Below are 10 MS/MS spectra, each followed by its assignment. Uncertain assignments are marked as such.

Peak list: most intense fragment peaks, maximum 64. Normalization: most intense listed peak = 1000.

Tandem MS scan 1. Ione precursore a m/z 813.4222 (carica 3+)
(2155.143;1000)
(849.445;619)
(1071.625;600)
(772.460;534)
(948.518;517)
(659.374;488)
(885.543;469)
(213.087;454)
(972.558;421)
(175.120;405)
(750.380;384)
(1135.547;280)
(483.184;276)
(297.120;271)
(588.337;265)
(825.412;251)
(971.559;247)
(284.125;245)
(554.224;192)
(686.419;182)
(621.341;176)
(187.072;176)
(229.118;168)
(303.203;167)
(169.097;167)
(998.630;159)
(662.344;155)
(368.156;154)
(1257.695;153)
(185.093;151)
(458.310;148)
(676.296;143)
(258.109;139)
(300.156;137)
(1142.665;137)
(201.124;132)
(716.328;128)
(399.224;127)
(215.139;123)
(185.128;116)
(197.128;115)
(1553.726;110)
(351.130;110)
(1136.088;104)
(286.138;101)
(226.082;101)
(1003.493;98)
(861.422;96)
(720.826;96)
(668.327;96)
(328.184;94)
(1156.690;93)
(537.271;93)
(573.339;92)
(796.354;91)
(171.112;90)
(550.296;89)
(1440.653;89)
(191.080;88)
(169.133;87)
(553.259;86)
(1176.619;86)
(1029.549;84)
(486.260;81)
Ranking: no peptide assigned
Observed mass: 2437.245 Da

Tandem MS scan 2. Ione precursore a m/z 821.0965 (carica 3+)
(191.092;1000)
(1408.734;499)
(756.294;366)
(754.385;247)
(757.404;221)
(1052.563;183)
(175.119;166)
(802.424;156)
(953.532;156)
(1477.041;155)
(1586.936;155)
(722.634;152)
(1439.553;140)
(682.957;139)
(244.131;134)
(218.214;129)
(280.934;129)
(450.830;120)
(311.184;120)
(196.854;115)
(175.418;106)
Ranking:
1. AATAAAAAARPESRPDGGTRPSGPPK as its M+1 isotope [0.60]
Observed mass: 2460.268 Da (M+1 peak)
Fragment assignments: b(3) (244.131), b(16)++ (754.385), y(10) (953.532), b(12) (1052.563), y(14) (1408.734)

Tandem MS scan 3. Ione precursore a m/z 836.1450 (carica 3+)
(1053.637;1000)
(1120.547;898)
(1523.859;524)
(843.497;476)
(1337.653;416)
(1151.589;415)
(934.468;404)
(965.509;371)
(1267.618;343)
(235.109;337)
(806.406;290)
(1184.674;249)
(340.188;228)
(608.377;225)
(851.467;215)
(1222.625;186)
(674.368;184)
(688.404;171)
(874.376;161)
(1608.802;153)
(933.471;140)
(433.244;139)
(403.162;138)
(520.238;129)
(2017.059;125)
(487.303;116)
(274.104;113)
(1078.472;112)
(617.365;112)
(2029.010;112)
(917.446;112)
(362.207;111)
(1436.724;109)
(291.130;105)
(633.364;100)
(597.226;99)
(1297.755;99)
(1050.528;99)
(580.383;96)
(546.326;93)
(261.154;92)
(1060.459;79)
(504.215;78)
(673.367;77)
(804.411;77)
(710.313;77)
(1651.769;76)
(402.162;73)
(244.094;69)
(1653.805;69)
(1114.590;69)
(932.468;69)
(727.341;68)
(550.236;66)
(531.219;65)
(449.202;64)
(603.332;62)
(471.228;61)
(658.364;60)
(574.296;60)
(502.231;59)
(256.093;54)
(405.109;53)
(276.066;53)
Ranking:
1. HPVTVVGDGAFAMTLVRGGRPVLR as its M+1 isotope [0.60]
Observed mass: 2505.413 Da (M+1 peak)
Fragment assignments: b(6) (633.364), b(10) (933.471), b(10) M+1 (934.468), b(12) (1151.589), y(23)++ (1184.674)

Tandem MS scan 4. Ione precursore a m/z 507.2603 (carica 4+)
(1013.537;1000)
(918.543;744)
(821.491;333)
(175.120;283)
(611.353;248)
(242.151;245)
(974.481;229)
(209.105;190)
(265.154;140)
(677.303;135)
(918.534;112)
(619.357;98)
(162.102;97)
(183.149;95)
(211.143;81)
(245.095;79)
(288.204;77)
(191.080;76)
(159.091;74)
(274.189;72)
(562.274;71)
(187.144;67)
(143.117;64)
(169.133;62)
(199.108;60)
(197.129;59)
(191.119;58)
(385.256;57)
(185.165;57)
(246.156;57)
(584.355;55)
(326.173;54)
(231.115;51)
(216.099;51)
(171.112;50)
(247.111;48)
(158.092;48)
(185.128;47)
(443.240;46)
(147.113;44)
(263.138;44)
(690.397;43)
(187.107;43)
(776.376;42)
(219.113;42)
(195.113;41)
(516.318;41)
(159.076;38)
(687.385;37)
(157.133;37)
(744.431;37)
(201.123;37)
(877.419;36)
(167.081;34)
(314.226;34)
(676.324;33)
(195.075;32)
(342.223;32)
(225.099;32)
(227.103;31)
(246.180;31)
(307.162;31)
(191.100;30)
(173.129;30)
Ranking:
1. HAPSLLAFTNPTVN[Deamidated]SYHR [0.98]
Calculated monoisotopic mass: 2025.0068 Da
Bond coverage: 9 of 17
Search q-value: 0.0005
Observed mass: 2025.012 Da
Order not fixed by the main ion series: H1-A2, P3-L6, F8-N10, S15-H17
Fragment assignments: y(1)-NH3 (158.092), y(1) (175.120), b(2) (209.105), y(4) (562.274), b(6) (619.357), y(5) (677.303), b(7) (690.397), y(6) (776.376), y(7) (877.419), y(8) (974.481)

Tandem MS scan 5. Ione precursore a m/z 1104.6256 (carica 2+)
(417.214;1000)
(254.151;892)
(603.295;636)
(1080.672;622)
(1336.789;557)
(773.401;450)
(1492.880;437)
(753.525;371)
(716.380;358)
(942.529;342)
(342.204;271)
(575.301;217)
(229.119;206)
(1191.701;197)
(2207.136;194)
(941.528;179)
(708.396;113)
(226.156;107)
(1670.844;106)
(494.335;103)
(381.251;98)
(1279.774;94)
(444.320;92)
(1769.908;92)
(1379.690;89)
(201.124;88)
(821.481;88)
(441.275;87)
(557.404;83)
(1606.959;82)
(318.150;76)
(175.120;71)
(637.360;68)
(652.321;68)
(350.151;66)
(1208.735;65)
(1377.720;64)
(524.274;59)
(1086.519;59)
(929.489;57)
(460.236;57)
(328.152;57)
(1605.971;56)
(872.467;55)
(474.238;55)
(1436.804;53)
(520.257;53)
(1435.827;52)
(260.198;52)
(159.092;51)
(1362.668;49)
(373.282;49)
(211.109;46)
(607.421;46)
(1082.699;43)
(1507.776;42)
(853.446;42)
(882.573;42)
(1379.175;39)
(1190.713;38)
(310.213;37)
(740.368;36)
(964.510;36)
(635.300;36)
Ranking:
1. [Delta:H(2)C(2)]-VQYWLGVGAQPTEPVLAILK [0.90]
Calculated monoisotopic mass: 2207.2354 Da
Bond coverage: 15 of 19
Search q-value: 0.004
Observed mass: 2207.237 Da
Order not fixed by the main ion series: V1-Q2, P11-T12, P14-V15, L19-K20
Fragment assignments: immonium W (159.092), a(2) (226.156), b(2) (254.151), y(2) (260.198), internal PVL (310.213), internal PTE (328.152), internal YW (350.151), y(3) (373.282), internal PVLA (381.251), b(3) (417.214), y(4) (444.320), internal PVLAI (494.335), internal YWLG (520.257), internal PTEPV (524.274), y(5) (557.404), a(4) (575.301), b(4) (603.295), internal PVLAIL (607.421), internal PTEPVL (637.360), b(5) (716.380), y(7) (753.525), b(6) (773.401), b(7) (872.467), y(8) (882.573), b(8) (929.489), y(10) (1080.672), y(11)-H2O (1190.713), y(11)-NH3 (1191.701), y(11) (1208.735), y(12) (1279.774), y(13) (1336.789), y(15) (1492.880), y(16) (1605.971)

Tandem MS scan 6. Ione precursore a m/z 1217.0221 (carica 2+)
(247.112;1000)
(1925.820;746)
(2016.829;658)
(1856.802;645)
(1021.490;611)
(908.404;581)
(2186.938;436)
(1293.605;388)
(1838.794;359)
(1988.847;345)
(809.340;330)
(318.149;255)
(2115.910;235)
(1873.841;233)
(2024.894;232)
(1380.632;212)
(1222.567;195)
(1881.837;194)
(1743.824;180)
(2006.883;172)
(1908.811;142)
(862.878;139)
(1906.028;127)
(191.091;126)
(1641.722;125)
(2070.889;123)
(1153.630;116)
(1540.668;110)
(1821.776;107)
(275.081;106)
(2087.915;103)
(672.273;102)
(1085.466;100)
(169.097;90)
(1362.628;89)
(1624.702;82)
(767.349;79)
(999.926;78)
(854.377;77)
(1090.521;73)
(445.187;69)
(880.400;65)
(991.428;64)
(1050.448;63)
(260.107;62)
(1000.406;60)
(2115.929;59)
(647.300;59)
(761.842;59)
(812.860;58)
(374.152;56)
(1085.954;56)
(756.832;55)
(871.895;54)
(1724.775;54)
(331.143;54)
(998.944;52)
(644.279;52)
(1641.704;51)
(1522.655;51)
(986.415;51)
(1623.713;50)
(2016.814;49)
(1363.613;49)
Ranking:
1. YDAANHHVISNASC[Carbamidomethyl]TTNC[Carbamidomethyl]VAPM [0.99]
Calculated monoisotopic mass: 2432.0307 Da
Bond coverage: 14 of 21
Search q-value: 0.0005
Observed mass: 2432.030 Da
Order not fixed by the main ion series: Y1-H6, S10-N11, P21-M22
Fragment assignments: internal AP (169.097), y(2) (247.112), internal C[Carbamidomethyl]V (260.107), internal NC[Carbamidomethyl] (275.081), y(3) (318.149), internal C[Carbamidomethyl]VA (331.143), internal NC[Carbamidomethyl]V (374.152), internal NC[Carbamidomethyl]VA (445.187), a(6) (644.279), b(12)++ (647.300), b(6) (672.273), b(14)-H2O++ (761.842), b(7) (809.340), b(15)-NH3++ (812.860), b(16)-H2O++ (862.878), b(16)++ (871.895), b(8) (908.404), b(18)-H2O++ (999.926), b(18)-NH3++ (1000.406), b(9) (1021.490), b(20)-NH3++ (1085.466), b(10)-H2O (1090.521), b(11) (1222.567), b(12) (1293.605), b(13)-H2O (1362.628), b(13)-NH3 (1363.613), b(13) (1380.632), b(14)-H2O (1522.655), b(14) (1540.668), b(15)-H2O (1623.713), y(15) (1624.702), b(15) (1641.704), b(16)-H2O (1724.775), b(17)-H2O (1838.794), b(17) (1856.802), y(17)-NH3 (1881.837), a(18) (1988.847), b(18) (2016.829), a(19) (2087.915), b(19) (2115.910), b(20) (2186.938)

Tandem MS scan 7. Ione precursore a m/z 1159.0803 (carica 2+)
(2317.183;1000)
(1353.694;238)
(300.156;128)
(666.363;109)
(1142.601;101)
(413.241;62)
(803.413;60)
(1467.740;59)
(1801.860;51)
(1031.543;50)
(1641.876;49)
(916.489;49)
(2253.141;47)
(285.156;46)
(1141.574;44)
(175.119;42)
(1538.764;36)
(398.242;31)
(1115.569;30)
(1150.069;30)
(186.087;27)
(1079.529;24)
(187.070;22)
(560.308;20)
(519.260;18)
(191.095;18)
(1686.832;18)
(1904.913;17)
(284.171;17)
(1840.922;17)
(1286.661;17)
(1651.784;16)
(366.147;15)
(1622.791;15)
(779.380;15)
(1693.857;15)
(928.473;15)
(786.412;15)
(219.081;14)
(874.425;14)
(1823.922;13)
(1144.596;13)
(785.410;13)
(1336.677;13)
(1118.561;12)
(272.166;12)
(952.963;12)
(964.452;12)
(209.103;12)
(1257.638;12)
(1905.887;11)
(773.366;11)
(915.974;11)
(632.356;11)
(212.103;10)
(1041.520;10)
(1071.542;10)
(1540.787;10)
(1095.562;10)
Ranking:
1. DALIFAM[Oxidation]ANPNPEIHPDVAHK as its M+1 isotope [0.98]
Calculated monoisotopic mass: 2315.1369 Da
Bond coverage: 13 of 20
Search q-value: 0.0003
Observed mass: 2316.146 Da (M+1 peak)
Order not fixed by the main ion series: D1-A2, A6-M7, P10-N11, P12-E13, D17-A19, H20-K21
Fragment assignments: b(2) (187.070), a(3) (272.166), y(2) (284.171), b(3) (300.156), internal FAM[Oxidation] (366.147), b(4) (413.241), b(5) (560.308), y(6) (666.363), y(7)-H2O (785.410), y(7)-H2O M+1 (786.412), y(7) (803.413), b(16)++ (874.425), y(8) (916.489), y(10) (1142.601), p-NH3++ (1150.069), y(12)-NH3 (1336.677), y(12) (1353.694), y(13) (1467.740), y(14) (1538.764)

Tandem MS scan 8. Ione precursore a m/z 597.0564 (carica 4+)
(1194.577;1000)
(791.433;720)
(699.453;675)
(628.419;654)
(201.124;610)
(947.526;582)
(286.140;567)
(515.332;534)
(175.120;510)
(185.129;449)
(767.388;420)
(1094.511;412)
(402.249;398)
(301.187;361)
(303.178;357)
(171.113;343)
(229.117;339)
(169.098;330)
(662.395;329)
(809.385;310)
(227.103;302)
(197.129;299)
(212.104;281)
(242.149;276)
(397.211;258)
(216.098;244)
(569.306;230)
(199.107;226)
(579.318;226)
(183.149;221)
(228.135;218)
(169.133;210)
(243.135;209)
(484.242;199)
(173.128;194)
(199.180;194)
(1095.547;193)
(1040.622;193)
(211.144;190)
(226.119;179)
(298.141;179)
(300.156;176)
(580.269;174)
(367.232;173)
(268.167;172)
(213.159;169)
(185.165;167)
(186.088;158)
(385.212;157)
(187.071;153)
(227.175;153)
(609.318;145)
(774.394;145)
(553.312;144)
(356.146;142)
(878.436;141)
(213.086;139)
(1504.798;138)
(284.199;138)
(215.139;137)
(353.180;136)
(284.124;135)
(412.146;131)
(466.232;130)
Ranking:
1. GIDISDDPNAAFEGANVALLVGAR [0.90]
Calculated monoisotopic mass: 2384.1972 Da
Bond coverage: 9 of 23
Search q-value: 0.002
Observed mass: 2384.196 Da
Order not fixed by the main ion series: G1-I2, I4-E13, G14-V17, G22-A23
Fragment assignments: b(2) (171.113), y(1) (175.120), internal VGA (228.135), internal VAL (284.199), b(3) (286.140), y(3) (303.178), y(4) (402.249), y(5) (515.332), y(6) (628.419), y(7) (699.453), y(11) (1040.622)

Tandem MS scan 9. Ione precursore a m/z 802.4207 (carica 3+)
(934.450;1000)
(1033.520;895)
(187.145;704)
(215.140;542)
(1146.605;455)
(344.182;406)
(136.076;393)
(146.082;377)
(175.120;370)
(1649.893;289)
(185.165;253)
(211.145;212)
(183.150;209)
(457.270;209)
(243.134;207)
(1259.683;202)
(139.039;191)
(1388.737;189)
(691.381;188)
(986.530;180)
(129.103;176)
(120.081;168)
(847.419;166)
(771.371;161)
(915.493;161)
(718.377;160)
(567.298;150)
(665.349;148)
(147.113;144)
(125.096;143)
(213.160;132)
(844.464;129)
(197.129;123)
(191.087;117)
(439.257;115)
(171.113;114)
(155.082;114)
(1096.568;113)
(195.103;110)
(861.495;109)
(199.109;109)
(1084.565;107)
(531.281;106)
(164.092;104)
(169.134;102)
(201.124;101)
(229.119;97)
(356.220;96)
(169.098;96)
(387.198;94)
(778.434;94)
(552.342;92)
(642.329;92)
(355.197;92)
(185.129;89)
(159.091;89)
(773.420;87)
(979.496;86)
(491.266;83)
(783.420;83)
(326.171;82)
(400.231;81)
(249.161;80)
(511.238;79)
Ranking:
1. LTPGC[Carbamidomethyl]TILEPTSGNTGISLAMAAK as its M+2 isotope [0.70]
Observed mass: 2404.240 Da (M+2 peak)
Fragment assignments: y(1)-H2O (129.103), y(1) (147.113), a(2) (187.145), b(2)-H2O (197.129), y(2)-NH3 (201.124), b(2) (215.140), y(5) (491.266), b(5)-H2O (511.238), y(12)++ (567.298), y(7) (691.381), y(9)-NH3 (844.464), y(9) (861.495)

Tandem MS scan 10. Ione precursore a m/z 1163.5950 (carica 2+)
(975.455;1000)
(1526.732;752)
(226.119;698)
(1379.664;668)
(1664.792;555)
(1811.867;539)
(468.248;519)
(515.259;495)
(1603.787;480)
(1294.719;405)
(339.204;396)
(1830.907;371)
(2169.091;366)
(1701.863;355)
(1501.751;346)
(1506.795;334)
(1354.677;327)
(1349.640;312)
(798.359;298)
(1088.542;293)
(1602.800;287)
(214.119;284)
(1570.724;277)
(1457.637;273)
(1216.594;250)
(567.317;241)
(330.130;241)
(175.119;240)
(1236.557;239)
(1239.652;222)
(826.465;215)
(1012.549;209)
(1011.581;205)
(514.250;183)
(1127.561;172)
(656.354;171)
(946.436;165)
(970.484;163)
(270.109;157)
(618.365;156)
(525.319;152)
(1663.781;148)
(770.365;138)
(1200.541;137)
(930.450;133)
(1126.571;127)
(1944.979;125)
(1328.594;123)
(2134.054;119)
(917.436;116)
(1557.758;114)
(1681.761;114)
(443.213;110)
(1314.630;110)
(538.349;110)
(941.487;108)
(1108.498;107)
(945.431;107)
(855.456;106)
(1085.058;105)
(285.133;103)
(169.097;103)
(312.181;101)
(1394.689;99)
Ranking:
1. GVPQIEVTFDIDANGIMHVAAK as its M+1 isotope [0.90]
Calculated monoisotopic mass: 2324.1835 Da
Bond coverage: 11 of 21
Observed mass: 2325.175 Da (M+1 peak)
Order not fixed by the main ion series: G1-V2, P3-I5, D12-N14, G15-I16, H18-K22
Fragment assignments: y(5) (525.319), y(6) (656.354), y(8) (826.465), y(20)++ (1085.058), y(11) (1126.571), y(12) (1239.652), y(13) (1354.677), y(14) (1501.751), y(15) (1602.800), y(16) (1701.863), y(17) (1830.907), y(20) (2169.091)

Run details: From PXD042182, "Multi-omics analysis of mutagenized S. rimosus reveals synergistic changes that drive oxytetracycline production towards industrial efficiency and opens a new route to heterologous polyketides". Sampled organism(s): Streptomyces rimosus subsp. rimosus. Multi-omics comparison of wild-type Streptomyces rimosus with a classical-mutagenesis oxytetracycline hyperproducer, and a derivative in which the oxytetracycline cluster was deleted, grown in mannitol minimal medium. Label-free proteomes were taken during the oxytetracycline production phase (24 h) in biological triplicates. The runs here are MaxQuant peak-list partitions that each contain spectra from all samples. Peptides were generated by digestion with trypsin. Acquired on Q Exactive HF. Processing: isotope clusters collapsed and converted to charge 1; other peaks left as measured.